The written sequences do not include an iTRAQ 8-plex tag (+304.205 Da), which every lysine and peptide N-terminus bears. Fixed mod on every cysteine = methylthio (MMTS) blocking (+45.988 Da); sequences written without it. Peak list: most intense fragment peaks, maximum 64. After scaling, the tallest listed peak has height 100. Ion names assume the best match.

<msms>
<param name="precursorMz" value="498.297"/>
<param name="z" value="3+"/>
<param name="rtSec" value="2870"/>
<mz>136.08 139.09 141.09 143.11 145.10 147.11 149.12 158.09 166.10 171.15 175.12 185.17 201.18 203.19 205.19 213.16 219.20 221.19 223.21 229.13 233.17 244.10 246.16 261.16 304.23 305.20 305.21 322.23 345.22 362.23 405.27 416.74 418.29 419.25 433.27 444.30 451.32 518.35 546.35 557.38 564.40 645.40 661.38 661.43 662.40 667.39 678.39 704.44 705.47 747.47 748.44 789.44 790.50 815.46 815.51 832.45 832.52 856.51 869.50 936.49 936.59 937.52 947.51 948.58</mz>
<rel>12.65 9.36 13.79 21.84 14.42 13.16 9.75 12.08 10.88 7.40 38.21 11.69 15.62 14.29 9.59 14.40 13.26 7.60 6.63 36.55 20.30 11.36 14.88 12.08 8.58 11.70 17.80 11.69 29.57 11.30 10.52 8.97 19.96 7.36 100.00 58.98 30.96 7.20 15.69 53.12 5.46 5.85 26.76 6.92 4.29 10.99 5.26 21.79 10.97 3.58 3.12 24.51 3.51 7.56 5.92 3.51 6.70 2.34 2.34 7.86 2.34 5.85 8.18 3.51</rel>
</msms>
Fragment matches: [(175.12, "y1 +R"), (246.16, "y2 +A"), (345.22, "y3 +V"), (444.30, "y4 +V"), (557.38, "y5 +L"), (704.44, "y6 +F"), (832.52, "y7 +Q"), (947.51, "y8 +D"), (433.27, "b1 +Q"), (546.35, "b2 +I"), (661.38, "b3 +D"), (789.44, "b4 +Q"), (936.49, "b5 +F"), (158.09, "y1-NH3"), (229.13, "y2-NH3"), (815.46, "y7-NH3"), (518.35, "a2"), (261.16, "internal-FL"), (305.21, "tag ion")]
Interpretation: QIDQFLVVAR
Posterior probability: 0.99
PTMs: only the fixed ones | Matched intensity: 53%

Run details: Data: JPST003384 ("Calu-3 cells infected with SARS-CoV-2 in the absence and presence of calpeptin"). Sample: Homo sapiens. Cell lysate proteins digested and fractionated (apparently cation exchange, CEX fractions); 85 min LC gradient on a TripleTOF 5600. Sample conditions: strain: Calu-3; material: cells. Digested with trypsin. Acquisition instrument: TripleTOF 5600.